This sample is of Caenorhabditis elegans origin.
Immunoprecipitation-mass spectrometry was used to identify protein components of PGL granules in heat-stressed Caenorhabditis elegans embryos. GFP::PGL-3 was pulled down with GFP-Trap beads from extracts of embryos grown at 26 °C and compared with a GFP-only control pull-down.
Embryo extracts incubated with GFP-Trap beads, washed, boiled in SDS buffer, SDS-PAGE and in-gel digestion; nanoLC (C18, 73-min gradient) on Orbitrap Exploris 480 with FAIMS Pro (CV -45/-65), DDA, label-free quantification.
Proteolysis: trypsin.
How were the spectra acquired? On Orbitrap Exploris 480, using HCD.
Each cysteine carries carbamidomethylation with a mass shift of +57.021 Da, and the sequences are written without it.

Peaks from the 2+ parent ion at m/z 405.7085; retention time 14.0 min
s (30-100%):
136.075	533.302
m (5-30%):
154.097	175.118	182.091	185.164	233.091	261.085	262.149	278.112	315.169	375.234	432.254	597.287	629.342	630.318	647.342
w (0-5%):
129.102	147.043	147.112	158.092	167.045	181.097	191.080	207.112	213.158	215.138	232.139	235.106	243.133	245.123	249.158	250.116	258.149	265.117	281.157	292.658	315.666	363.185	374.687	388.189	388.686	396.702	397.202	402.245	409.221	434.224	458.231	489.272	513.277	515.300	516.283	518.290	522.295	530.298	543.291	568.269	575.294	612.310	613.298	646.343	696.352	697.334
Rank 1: YNTGLSR
Estimated probability: 99%
Close rivals: n/a
Modifications: none
Elemental formula: C34H55N11O12
Error: -0.9 ppm
Backbone bonds with an ion: 6 of 6
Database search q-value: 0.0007
From protein: Rho-associated protein kinase let-502 (let-502, P92199)
Location: 1114-1120
Species: Caenorhabditis elegans
Observed mass: 809.402 Da
Order not fixed by the main ion series: none
Peak assignments: imm. Y at 136.08, y5 at 533.30, y6 at 647.34, y4 at 432.25, y6-NH3 at 630.32, b2 at 278.11, y1 at 175.12, y2 at 262.15, b2-NH3 at 261.09, y3 at 375.23, y6-H2O^2 at 315.17, a2 at 250.12, y2-NH3 at 245.12, y5-H2O^2 at 258.15, y1-NH3 at 158.09, precursor-H2O^2 at 396.70